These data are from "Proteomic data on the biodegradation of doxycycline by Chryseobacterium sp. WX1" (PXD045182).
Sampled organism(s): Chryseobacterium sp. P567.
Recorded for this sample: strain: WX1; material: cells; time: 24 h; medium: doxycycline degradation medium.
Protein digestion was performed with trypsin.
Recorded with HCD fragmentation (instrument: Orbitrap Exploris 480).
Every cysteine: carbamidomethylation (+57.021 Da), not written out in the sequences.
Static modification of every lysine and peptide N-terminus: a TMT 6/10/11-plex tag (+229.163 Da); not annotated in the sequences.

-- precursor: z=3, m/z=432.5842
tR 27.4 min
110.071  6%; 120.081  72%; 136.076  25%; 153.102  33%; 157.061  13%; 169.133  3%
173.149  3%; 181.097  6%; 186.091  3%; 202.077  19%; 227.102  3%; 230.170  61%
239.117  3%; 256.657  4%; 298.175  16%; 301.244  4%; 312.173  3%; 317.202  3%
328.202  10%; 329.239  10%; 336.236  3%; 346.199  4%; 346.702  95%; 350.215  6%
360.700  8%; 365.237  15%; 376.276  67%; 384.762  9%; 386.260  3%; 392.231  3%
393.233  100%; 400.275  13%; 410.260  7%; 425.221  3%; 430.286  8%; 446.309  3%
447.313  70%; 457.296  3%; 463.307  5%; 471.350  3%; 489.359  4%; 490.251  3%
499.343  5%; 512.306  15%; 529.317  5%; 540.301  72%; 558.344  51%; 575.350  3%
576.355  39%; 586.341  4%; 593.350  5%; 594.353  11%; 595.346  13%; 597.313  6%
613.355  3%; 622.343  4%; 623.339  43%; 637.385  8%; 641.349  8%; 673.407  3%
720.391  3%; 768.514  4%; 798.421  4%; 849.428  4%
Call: YFT(-h2o)PEAK 0.75 / YFTPE(-h2o)AK 0.05
Interpreted peaks, assuming the first:
* 376.276 = y1
* 447.313 = y2
* 576.355 = y3
* 673.407 = y4
* 393.233 = b1
* 540.301 = b2
* 623.339 = b3
* 720.391 = b4
* 849.428 = b5
* 430.286 = y2-NH3
* 558.344 = y3-H2O
* 328.202 = y4-H2O 2+
* 365.237 = a1
* 512.306 = a2
* 595.346 = a3
* 153.102 = int T(-h2o)P-CO
* 181.097 = int T(-h2o)P
* 227.102 = int PE
* 120.081 = imm(F)
* 136.076 = imm(Y)
* 230.170 = intact tag